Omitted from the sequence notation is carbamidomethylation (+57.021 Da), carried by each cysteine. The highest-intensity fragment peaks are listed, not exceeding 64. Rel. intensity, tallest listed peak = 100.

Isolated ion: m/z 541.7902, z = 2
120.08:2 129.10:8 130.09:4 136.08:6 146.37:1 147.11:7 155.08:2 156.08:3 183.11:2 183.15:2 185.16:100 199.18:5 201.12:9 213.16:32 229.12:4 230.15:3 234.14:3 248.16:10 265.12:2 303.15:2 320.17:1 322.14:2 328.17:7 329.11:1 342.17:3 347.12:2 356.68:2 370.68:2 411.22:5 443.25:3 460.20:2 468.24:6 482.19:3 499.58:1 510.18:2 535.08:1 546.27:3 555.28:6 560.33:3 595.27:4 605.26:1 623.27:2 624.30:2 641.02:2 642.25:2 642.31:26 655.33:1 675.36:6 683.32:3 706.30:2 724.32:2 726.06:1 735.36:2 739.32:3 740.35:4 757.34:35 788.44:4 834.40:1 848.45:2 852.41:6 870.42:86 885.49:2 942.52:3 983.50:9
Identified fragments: y1-H2O = 129.10; y1-NH3 = 130.09; immonium Y = 136.08; y1 = 147.11; a2 = 185.16; internal LD-CO = 201.12; b2 = 213.16; internal LD = 229.12; y2-H2O = 230.15; y2 = 248.16; internal YT = 265.12; internal GYT = 322.14; internal DSSG = 347.12; y3 = 411.22; y4 = 468.24; y5 = 555.28; y6-H2O = 624.30; y6 = 642.31; y7-H2O = 739.32; y7 = 757.34; y8-H2O = 852.41; y8 = 870.42; y9 = 983.50
Best match: VILDSSGYTK (prob. 99%)
Modified residues: none
Monoisotopic mass: 1081.5655 Da
Matched intensity: 79%
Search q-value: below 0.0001
Source protein: tRNA selenocysteine-associated protein 1 (LOC113504202, A0A7E5WNB5)
Organism: Trichoplusia ni
Precursor neutral mass: 1081.566 Da
Stretches of unproven order: none

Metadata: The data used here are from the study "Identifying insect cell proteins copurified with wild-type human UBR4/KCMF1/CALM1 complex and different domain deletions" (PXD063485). The sample originates from Trichoplusia ni. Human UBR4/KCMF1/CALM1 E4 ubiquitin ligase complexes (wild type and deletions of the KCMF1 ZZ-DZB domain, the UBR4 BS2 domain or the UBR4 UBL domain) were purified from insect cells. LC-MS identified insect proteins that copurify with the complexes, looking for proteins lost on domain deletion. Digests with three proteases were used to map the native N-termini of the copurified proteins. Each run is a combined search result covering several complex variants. Experimental condition: strain: High Five cells; material: purified recombinant human UBR4/KCMF1/CALM1 complex with copurified insect proteins; extract: HisTrap affinity and size-exclusion purification. The digesting enzyme was trypsin. Setup: Orbitrap Exploris 480, HCD.